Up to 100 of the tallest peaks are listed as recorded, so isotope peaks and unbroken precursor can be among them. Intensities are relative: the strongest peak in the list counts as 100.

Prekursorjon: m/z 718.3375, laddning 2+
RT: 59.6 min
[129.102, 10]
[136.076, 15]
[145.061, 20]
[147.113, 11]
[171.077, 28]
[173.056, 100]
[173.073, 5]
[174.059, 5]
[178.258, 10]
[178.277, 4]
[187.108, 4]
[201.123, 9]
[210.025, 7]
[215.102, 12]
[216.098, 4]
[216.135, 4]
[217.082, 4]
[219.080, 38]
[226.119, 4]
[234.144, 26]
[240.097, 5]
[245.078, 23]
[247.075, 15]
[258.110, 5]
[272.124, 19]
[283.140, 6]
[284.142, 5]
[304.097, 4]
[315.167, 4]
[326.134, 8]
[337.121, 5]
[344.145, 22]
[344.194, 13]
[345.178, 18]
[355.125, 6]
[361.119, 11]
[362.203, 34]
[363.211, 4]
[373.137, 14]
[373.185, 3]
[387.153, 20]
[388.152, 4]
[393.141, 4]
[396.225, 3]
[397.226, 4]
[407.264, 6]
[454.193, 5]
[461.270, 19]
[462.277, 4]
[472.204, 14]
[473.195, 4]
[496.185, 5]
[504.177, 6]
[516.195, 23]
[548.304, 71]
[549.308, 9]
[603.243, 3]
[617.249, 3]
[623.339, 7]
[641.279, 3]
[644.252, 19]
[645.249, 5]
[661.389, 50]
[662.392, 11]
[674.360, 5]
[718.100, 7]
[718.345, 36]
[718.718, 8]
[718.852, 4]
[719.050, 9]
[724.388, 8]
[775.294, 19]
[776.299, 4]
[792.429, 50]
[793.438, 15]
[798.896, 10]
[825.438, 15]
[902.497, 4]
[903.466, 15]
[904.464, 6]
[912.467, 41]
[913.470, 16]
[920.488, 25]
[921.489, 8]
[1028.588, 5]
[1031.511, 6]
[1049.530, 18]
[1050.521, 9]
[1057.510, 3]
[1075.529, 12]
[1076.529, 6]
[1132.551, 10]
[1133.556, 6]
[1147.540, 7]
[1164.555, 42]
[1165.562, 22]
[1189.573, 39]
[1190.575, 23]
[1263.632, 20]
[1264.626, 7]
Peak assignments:
| m/z | ion |
|---|---|
| 129.102 | y1-18 |
| 145.061 | a1 |
| 147.113 | y1 |
| 173.056 | b1 |
| 174.059 | b1 13C |
| 187.108 | internal SV |
| 201.123 | internal LS |
| 215.102 | internal VD |
| 216.098 | internal QS |
| 216.135 | y2-18 |
| 217.082 | internal DE-28 |
| 234.144 | y2 |
| 240.097 | internal EQ-18 |
| 245.078 | internal DE |
| 258.110 | internal EQ |
| 272.124 | b2 |
| 315.167 | internal SVQ |
| 326.134 | internal VDE-18 |
| 344.145 | internal VDE |
| 344.194 | y3-18 |
| 345.178 | y3-17 |
| 355.125 | internal DEQ-18 |
| 362.203 | y3 |
| 373.137 | internal DEQ |
| 387.153 | b3 |
| 461.270 | y4 |
| 462.277 | y4 13C |
| 472.204 | internal VDEQ |
| 504.177 | internal DEQM |
| 516.195 | b4 |
| 548.304 | y5 |
| 549.308 | y5 13C |
| 644.252 | b5 |
| 661.389 | y6 |
| 662.392 | y6 13C |
| 718.345 | precursor^2 |
| 718.852 | precursor^2 13C |
| 775.294 | b6 |
| 776.299 | b6 13C |
| 792.429 | y7 |
| 793.438 | y7 13C |
| 903.466 | y8-17 |
| 904.464 | y8-17 13C |
| 920.488 | y8 |
| 921.489 | y8 13C |
| 1031.511 | y9-18 |
| 1049.530 | y9 |
| 1147.540 | y10-17 |
| 1164.555 | y10 |
| 1165.562 | y10 13C |
| 1263.632 | y11 |
| 1264.626 | y11 13C |
Leading candidate: (carb)-EVDEQMLSVQSK, probability 0.90
Elemental formula: C58H98N16O24S
Calculated mass: 1434.6661 Da
Mass error: -3.9 ppm
Share of listed intensity explained: 67%
Backbone bonds with an ion: 11 of 11
Measured neutral mass: 1434.660 Da
Order taken from the database: none

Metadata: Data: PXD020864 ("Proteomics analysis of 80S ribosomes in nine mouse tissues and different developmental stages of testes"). Biological source: Mus musculus. Digestion: trypsin. Instrument: Orbitrap Fusion Lumos (fragmentation by HCD).